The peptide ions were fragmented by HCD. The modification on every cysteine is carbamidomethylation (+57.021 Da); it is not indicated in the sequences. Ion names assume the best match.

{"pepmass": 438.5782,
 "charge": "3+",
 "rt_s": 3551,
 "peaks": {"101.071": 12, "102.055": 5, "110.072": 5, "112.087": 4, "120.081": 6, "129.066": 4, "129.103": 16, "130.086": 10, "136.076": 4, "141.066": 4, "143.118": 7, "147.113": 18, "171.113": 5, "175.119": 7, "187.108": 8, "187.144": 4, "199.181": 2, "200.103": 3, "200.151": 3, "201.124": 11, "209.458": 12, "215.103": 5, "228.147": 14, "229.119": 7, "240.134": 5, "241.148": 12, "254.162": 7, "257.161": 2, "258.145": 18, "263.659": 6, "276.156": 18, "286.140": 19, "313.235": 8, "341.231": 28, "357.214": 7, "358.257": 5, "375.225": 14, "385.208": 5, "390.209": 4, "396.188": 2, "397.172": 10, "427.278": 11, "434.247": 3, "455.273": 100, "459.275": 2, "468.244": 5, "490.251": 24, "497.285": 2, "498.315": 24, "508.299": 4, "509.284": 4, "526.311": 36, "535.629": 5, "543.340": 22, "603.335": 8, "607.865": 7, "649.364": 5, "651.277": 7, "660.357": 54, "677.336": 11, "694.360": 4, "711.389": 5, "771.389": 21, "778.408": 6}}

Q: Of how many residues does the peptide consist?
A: Residues: 12.

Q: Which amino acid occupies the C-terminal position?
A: K = lysine.

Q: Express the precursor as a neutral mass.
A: 1312.713 Da = 3 × (m/z − 1.00728).

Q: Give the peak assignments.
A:
147.113 → y1 +K
276.156 → y2 +E
375.225 → y3 +V
490.251 → y4 +D
603.335 → y5 +L
660.357 → y6 +G
228.147 → b2 +RA
341.231 → b3 +L
455.273 → b4 +N
526.311 → b5 +A
263.659 → b5++
711.389 → b7 +QG
129.103 → y1-H2O
130.086 → y1-NH3
258.145 → y2-H2O
357.214 → y3-H2O
771.389 → y7-NH3
508.299 → b5-H2O
509.284 → b5-NH3
694.360 → b7-NH3
200.151 → a2
313.235 → a3
427.278 → a4
498.315 → a5
143.118 → int. GL-CO
171.113 → int. GL
187.108 → int. DV-CO
200.103 → int. AQ
201.124 → int. LD-CO
215.103 → int. DV
229.119 → int. LD
286.140 → int. GLD
385.208 → int. GLDV
101.071 → immonium Q
102.055 → immonium E
112.087 → immonium R-NH3

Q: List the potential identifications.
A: {"RALNAQGLDVEK": 0.99}

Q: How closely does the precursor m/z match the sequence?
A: The theoretical value, m/z 438.5772, yields a relative error of +2.2 ppm.

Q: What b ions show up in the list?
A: b2, b3, b4, b5 and b7.

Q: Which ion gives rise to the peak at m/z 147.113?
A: What appears at m/z 147.113 is y1, namely the last residue (K), charge 1+.

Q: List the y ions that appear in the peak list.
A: y1, y2, y3, y4, y5 and y6.